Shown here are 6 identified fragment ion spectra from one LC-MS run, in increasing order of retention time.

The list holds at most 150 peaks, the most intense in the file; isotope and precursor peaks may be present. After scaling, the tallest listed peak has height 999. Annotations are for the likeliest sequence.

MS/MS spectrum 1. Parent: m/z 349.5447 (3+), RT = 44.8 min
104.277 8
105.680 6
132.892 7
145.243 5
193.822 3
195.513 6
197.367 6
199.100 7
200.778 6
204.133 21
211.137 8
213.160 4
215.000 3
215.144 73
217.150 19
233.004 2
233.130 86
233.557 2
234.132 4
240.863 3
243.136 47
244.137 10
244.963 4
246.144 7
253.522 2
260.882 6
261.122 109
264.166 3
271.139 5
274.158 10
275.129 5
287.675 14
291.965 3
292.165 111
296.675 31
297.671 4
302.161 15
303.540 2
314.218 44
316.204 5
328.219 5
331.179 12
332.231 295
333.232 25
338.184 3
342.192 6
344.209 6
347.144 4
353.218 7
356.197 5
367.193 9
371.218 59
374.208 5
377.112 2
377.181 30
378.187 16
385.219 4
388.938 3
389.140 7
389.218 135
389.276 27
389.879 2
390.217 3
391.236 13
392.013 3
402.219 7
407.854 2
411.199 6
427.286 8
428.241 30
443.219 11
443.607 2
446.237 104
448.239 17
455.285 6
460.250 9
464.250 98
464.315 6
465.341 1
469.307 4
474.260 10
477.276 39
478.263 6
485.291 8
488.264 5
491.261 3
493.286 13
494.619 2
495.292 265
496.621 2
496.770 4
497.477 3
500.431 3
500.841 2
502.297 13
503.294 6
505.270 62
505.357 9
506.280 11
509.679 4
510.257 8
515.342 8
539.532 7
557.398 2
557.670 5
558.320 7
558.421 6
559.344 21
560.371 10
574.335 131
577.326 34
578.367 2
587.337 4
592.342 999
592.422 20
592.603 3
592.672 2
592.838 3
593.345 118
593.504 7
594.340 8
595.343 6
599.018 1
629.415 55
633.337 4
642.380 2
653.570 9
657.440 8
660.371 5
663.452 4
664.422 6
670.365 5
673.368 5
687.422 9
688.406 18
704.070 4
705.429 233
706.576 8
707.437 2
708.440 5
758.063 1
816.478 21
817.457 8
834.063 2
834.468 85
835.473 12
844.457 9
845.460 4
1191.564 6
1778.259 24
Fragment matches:
m/z 204.133: y2
m/z 213.160: b2
m/z 261.122: internal PY
m/z 292.165: internal YK
m/z 296.675: y5++
m/z 314.218: y3-H2O
m/z 332.231: y3
m/z 333.232: y3 iso1
m/z 353.218: y6++
m/z 374.208: internal IPY
m/z 389.218: internal PYK
m/z 446.237: internal PYKG
m/z 455.285: b4
m/z 478.263: y4-NH3
m/z 495.292: y4
m/z 502.297: internal IPYK
m/z 592.342: y5
m/z 688.406: y6-NH3
m/z 705.429: y6
m/z 834.468: y7
m/z 835.473: y7 iso1
What it could be:
- VLEIPYKGK (99%)

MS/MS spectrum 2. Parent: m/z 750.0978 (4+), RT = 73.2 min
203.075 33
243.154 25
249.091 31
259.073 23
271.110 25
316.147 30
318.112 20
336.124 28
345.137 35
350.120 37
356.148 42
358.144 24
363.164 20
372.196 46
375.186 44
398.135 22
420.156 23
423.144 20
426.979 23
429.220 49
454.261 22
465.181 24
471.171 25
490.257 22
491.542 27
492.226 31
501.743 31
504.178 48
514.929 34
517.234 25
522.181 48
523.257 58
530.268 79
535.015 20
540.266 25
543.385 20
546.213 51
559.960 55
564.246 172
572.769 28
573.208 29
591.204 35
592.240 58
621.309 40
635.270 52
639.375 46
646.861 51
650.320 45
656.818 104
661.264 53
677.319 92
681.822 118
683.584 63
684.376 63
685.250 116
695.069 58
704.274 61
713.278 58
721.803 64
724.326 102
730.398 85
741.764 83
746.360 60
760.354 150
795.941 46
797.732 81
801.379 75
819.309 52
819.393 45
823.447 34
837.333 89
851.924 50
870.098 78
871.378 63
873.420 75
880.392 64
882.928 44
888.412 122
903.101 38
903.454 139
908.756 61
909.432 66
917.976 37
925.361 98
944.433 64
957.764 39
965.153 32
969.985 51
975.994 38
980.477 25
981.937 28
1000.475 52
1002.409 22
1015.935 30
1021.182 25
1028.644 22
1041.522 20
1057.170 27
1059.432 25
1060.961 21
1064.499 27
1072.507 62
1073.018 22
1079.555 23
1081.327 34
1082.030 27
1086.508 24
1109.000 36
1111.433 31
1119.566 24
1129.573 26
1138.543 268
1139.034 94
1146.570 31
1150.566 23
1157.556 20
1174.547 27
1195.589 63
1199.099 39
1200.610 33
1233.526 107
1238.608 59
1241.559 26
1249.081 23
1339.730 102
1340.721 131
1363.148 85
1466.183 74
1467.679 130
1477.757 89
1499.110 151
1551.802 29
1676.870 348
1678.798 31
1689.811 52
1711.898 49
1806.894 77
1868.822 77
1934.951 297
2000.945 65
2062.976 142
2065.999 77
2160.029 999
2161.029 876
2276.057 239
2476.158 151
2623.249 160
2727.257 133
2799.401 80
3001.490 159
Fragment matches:
m/z 318.112: internal TM[+15.9949]S-H2O
m/z 336.124: internal TM[+15.9949]S
m/z 356.148: internal PEE
m/z 471.171: internal DPEE
m/z 504.178: b5-H2O
m/z 522.181: b5
m/z 591.204: b6-H2O
m/z 681.822: y23++++
m/z 730.398: y12-NH3++
m/z 801.379: y6
m/z 819.309: b8-H2O
m/z 837.333: b8
m/z 871.378: y7-NH3
m/z 888.412: y7
m/z 903.454: y15++
m/z 908.756: y23+++
m/z 1072.507: y18-NH3++
m/z 1073.018: y18-NH3++ iso1
m/z 1129.573: y9
m/z 1138.543: y19++
m/z 1238.608: y21++
m/z 1339.730: y11
m/z 1676.870: y14
m/z 1868.822: b17
m/z 1934.951: y16
m/z 2276.057: y19
m/z 2476.158: y21
m/z 2623.249: y22
What it could be:
- DSATM[+15.9949]SLDPEEEAEHPIKISYAQYEK (90%)

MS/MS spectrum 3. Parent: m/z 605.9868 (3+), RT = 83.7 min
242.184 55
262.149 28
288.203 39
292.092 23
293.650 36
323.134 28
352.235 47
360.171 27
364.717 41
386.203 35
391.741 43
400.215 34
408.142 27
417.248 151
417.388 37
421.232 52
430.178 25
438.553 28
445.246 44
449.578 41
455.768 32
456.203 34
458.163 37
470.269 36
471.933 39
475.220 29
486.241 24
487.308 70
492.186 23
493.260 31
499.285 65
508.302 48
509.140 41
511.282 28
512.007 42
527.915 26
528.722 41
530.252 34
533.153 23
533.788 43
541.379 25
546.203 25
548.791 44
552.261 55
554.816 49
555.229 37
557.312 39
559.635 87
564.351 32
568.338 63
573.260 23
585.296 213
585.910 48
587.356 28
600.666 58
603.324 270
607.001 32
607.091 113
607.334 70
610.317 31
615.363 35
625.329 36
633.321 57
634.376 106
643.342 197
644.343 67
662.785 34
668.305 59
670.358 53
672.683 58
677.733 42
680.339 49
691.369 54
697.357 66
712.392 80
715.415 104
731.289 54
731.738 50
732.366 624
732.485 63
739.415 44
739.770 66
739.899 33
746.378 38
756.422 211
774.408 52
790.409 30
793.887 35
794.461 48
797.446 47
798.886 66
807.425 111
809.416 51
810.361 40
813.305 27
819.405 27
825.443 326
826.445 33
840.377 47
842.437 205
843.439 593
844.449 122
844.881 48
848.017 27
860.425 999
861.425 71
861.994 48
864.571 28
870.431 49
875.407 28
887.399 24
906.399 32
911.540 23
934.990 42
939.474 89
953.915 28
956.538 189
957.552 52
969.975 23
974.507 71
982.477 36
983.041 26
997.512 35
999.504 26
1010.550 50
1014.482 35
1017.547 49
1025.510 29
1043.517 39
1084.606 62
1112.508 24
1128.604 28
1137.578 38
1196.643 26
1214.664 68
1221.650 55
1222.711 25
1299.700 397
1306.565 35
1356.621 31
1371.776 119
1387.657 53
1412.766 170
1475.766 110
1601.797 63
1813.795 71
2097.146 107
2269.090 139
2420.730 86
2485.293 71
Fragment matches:
m/z 288.203: y2
m/z 293.650: y4-NH3++
m/z 352.235: b4-H2O
m/z 400.215: y3-NH3
m/z 417.248: y3
m/z 499.285: b5
m/z 603.324: y4
m/z 625.329: b7-H2O
m/z 643.342: b7
m/z 644.343: b7 iso1
m/z 732.366: y5
m/z 756.422: b8
m/z 825.443: b9-H2O
m/z 826.445: b9-H2O iso1
m/z 860.425: y6
m/z 861.425: y6 iso1
m/z 956.538: b10
m/z 1043.517: y8-NH3
m/z 1084.606: b11
What it could be:
- GALKESGLSIQEWELR (99%)

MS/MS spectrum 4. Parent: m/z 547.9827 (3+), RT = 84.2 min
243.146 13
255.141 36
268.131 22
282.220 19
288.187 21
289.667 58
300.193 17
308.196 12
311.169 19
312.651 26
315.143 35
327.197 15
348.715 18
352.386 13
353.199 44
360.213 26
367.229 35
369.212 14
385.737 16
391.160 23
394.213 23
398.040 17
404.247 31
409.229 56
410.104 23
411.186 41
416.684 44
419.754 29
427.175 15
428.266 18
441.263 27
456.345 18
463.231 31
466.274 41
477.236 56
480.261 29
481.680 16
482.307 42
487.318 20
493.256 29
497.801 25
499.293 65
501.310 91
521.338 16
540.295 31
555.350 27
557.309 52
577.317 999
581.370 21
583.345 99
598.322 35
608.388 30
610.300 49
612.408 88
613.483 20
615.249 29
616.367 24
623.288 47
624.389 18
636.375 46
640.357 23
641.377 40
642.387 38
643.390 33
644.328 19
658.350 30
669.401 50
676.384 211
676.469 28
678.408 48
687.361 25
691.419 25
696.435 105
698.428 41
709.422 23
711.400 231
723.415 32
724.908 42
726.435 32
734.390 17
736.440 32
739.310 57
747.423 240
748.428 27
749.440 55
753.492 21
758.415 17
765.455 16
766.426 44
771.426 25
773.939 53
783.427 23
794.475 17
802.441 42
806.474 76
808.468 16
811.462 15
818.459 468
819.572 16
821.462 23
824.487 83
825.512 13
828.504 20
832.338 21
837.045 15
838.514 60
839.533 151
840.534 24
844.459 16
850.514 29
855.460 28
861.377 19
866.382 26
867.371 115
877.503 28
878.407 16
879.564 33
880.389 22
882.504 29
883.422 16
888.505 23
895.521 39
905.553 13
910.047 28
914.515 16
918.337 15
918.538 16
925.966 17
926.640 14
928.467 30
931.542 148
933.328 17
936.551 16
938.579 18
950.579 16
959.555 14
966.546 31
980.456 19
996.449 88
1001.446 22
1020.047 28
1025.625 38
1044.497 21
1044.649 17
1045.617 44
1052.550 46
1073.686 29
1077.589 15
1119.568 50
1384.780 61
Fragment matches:
m/z 255.141: y2-NH3
m/z 300.193: internal SVL
m/z 409.229: y3
m/z 466.274: y9++
m/z 480.261: y4
m/z 577.317: y5
m/z 583.345: internal PVSSVL
m/z 598.322: b7
m/z 676.384: y6
m/z 711.400: b8
m/z 747.423: y7
m/z 748.428: y7 iso1
m/z 806.474: b9-H2O
m/z 818.459: y8
m/z 824.487: b9
m/z 877.503: b10-H2O
m/z 895.521: b10
m/z 914.515: y9-NH3
m/z 931.542: y9
What it could be:
- AGPVSSVLLAAVPAHPR (99%)

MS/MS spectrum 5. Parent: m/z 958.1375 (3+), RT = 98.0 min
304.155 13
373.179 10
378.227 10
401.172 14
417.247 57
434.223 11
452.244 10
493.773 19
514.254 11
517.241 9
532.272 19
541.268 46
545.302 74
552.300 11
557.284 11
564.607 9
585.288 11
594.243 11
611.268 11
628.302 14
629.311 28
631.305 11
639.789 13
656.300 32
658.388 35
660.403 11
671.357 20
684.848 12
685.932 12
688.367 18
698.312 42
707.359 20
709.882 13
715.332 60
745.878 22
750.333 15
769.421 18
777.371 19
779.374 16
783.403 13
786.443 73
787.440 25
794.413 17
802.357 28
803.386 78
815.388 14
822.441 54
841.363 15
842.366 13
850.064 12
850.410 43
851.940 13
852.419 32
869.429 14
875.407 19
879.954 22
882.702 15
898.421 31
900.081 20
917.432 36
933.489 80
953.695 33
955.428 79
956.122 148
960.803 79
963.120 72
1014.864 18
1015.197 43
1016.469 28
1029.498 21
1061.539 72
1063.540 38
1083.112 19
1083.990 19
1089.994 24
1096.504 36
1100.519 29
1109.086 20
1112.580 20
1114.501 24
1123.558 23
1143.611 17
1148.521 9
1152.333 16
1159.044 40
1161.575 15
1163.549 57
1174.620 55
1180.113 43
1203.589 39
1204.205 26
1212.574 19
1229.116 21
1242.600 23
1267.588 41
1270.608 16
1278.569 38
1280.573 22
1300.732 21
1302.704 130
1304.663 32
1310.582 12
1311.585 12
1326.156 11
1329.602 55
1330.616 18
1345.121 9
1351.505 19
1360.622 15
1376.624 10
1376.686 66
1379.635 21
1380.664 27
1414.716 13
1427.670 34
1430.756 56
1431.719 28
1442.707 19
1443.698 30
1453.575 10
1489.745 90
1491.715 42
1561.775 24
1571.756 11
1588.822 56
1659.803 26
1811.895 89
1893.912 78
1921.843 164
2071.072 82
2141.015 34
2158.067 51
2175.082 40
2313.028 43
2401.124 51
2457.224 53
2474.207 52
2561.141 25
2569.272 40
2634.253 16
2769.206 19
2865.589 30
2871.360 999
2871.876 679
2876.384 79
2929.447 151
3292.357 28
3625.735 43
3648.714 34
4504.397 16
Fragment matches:
m/z 401.172: b5
m/z 417.247: y3
m/z 514.254: b6
m/z 517.241: internal QLQM[+15.9949]
m/z 545.302: y4
m/z 611.268: b7-NH3
m/z 628.302: b7
m/z 658.388: y5
m/z 698.312: b8-NH3
m/z 707.359: y11-NH3++
m/z 715.332: b8
m/z 769.421: y6-NH3
m/z 786.443: y6
m/z 787.440: y6 iso1
m/z 802.357: b9
m/z 841.363: b10-H2O
m/z 842.366: b10-H2O iso1
m/z 879.954: y14++
m/z 933.489: y7
m/z 1061.539: y8
m/z 1096.504: b13-H2O
m/z 1114.501: b13
m/z 1174.620: y9
m/z 1302.704: y10
m/z 1329.602: b15
m/z 1330.616: b15 iso1
m/z 1430.756: y11
m/z 1442.707: b16
m/z 1443.698: b16 iso1
m/z 1811.895: b19
m/z 2071.072: y18
m/z 2158.067: y19
m/z 2569.272: b25
What it could be:
- SAGGQLNSSGPSASQLQQLQM[+15.9949]QLQLER (99%)

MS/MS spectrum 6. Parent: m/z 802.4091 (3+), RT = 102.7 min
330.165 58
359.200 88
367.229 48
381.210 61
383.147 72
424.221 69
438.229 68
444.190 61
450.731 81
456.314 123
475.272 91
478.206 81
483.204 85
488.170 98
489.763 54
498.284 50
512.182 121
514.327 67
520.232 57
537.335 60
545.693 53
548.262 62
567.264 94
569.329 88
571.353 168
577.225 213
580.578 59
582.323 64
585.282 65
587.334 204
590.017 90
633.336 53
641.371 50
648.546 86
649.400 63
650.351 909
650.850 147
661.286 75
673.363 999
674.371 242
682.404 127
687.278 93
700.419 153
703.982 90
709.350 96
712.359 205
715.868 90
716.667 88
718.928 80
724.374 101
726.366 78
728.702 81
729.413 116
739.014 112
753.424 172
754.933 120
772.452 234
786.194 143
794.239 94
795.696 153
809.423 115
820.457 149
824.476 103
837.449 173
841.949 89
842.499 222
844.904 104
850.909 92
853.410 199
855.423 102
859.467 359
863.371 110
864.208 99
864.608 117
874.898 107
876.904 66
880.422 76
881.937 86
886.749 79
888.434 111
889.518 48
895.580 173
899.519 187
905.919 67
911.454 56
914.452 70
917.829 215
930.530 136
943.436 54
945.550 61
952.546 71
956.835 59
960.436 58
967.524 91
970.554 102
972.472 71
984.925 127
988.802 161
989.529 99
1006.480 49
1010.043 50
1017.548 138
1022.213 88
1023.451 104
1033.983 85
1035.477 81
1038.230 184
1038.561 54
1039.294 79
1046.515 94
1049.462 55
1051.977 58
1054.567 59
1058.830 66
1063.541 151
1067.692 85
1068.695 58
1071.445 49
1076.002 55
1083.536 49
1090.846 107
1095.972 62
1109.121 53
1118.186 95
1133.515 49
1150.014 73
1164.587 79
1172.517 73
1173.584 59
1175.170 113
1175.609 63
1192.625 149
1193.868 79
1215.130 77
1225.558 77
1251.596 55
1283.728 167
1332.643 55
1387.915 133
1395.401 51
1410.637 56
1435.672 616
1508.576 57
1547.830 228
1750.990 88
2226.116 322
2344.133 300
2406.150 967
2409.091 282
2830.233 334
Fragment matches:
m/z 569.329: b6-H2O
m/z 577.225: internal PM[+15.9949]SSSA
m/z 587.334: b6
m/z 673.363: y6
m/z 674.371: y6 iso1
m/z 682.404: b7-H2O
m/z 700.419: b7
m/z 709.350: y14-H2O++
m/z 824.476: b9-H2O
m/z 842.499: b9
m/z 844.904: y18-NH3++
m/z 853.410: y18++
m/z 859.467: y8
m/z 899.519: b10
m/z 952.546: b11-H2O
m/z 970.554: b11
m/z 1017.548: y10
m/z 1173.584: y12-H2O
m/z 1435.672: y14
What it could be:
- LSVSSLLAAGAPM[+15.9949]SSSASVPNLSSR (90%)

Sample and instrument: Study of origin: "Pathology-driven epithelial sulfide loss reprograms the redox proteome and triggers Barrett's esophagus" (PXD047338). Organism: Homo sapiens. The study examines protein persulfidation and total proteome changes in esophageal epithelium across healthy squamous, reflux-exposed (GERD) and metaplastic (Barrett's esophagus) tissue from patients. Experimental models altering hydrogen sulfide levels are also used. The sample: material: esophageal biopsy. The digesting enzyme was trypsin. Acquisition was done on timsTOF Pro 2.